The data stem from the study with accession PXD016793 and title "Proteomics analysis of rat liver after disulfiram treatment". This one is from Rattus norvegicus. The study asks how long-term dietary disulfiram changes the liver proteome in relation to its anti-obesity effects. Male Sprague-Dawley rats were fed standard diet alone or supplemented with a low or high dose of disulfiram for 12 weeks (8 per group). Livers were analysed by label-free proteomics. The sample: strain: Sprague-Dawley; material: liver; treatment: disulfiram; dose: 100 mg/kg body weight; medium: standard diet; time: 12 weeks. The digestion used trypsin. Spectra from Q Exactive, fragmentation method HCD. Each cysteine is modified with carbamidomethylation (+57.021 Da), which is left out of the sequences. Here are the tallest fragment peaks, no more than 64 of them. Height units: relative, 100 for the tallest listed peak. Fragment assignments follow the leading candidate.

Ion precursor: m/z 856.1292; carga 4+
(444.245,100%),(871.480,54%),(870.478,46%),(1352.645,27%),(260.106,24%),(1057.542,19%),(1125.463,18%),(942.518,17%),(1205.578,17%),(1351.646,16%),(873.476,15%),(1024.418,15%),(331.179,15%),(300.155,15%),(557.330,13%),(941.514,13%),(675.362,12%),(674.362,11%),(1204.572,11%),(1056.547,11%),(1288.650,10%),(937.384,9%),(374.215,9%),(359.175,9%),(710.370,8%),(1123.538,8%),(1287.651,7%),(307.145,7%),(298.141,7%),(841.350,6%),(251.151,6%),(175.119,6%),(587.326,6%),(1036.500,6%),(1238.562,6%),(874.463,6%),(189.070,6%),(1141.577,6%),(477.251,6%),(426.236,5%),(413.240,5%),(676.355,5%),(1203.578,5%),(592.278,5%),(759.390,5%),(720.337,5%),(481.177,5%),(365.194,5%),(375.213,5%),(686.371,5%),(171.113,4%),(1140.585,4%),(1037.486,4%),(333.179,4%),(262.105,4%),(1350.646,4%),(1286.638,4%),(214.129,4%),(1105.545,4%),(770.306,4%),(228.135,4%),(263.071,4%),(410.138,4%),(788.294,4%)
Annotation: 307.145 [y2]; 477.251 [y4]; 592.278 [y5]; 720.337 [y6]; 937.384 [y8]; 1024.418 [y9]; 1125.463 [y10]; 1238.562 [y11]; 251.151 [b2]; 365.194 [b3]; 1105.545 [b10-H2O]; 1203.578 [b11-NH3]
First choice: LHNPPTVNYSPNEGQM[Oxidation]DLCITSGCQDGLCK (0.90)
Precursor error: +1.0 ppm; Matched intensity: 13%; Cleavages seen: 10 of 29; Protein match: Kynurenine/alpha-aminoadipate aminotransferase, mitochondrial (Aadat, Q64602); Residues the ladder does not order: L1-H2, P4-C19, G23-C24, G27-L28, C29-K30
Further peaks fit a co-eluting peptide: MGAVFM[Oxidation]DAPVSGGVGAAR, 2+, precursor 854.91. Ions: 175.119 [y1]; 189.070 [b2]; 260.106 [b3]; 359.175 [b4]; 374.215 [y4]; 587.326 [y7]; 674.362 [y8]; 870.478 [y10]; 941.514 [y11]; 1056.547 [y12]; 1350.646 [y14]